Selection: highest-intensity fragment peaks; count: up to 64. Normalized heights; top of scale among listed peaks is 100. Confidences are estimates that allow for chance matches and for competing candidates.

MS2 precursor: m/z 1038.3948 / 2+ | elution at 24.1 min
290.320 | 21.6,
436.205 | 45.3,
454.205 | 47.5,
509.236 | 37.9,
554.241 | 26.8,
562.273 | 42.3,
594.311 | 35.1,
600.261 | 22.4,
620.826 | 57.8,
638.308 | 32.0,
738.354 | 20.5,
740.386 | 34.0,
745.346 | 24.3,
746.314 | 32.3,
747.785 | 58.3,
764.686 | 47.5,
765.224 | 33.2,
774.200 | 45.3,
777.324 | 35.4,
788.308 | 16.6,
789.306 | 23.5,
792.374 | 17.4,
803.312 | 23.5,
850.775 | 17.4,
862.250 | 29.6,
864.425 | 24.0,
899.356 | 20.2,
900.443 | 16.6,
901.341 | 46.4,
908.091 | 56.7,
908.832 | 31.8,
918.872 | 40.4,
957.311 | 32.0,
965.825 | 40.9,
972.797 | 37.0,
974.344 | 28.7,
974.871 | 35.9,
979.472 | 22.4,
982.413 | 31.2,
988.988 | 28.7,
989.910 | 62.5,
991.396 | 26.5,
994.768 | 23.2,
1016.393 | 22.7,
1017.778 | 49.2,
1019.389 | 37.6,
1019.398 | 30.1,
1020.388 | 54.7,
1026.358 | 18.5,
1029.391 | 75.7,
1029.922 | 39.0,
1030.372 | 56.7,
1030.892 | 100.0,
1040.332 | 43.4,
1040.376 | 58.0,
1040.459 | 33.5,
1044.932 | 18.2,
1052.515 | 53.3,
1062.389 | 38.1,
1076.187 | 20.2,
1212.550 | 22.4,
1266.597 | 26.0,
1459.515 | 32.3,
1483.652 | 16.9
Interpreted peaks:
746.314	y5
788.308	b7
1016.393	b9
1459.515	b12
1029.391	prec-H2O++
Top hit: NYHSGNDVEAY[Phospho]EY[Phospho]LNK
Assignment confidence: 55%
Other candidates: NY[Phospho]HS[Phospho]GNDVEAYEYLNK [15%]; NYHS[Phospho]GNDVEAYEY[Phospho]LNK [15%]
Organism: Homo sapiens
Measured neutral mass: 2074.775 Da

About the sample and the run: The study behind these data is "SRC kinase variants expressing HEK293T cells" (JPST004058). Source species: Homo sapiens. Conditions of this sample: strain: HEK293T; material: cell lysate; extract: TiO2 phosphopeptide enrichment. Protease for the digest: trypsin.